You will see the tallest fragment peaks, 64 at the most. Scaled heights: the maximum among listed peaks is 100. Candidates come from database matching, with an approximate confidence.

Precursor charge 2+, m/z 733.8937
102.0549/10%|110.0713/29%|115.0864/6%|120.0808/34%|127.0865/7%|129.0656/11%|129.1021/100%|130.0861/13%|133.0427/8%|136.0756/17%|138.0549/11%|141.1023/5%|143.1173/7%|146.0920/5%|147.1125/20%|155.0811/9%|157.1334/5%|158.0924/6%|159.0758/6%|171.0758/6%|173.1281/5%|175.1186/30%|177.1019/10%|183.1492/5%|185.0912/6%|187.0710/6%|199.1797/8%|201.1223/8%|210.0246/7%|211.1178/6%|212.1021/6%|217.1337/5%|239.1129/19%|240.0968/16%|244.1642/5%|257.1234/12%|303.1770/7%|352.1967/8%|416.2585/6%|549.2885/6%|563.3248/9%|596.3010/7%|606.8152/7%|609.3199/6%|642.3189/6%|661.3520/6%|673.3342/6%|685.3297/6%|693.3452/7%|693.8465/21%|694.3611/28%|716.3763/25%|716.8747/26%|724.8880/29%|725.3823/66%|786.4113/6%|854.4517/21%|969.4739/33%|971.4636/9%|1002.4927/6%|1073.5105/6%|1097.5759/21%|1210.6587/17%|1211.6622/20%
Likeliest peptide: QQLKDQYFLQR
Est. probability: 99%
Formula: C66H103N19O19
Calculated monoisotopic mass: 1465.7678 Da
Precursor error: +3.5 ppm
Taxon: Homo sapiens
Measured neutral mass: 1465.773 Da
Matched peaks: 120.08: imm F; 136.08: imm Y; 158.09: y(1)-NH3; 175.12: y(1); 239.11: b(2)-H2O; 240.10: b(2)-NH3; 257.12: b(2); 303.18: y(2); 352.20: b(3)-H2O; 416.26: y(3); 549.29: y(8) 2+; 563.32: y(4); 596.30: b(5)-NH3; 661.35: y(10)-NH3 2+; 724.89: parent-H2O 2+; 725.38: parent-NH3 2+; 854.45: y(6); 969.47: y(7); 1097.58: y(8); 1210.66: y(9); 1211.66: y(9) 13C

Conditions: Material from Homo sapiens was analysed. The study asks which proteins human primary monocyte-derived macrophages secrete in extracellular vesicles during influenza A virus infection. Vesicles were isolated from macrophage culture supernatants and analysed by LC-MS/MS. Sample conditions: material: extracellular vesicles from monocyte-derived macrophages. Enzymatic digestion was performed using trypsin. Tandem mass spectra were obtained by HCD.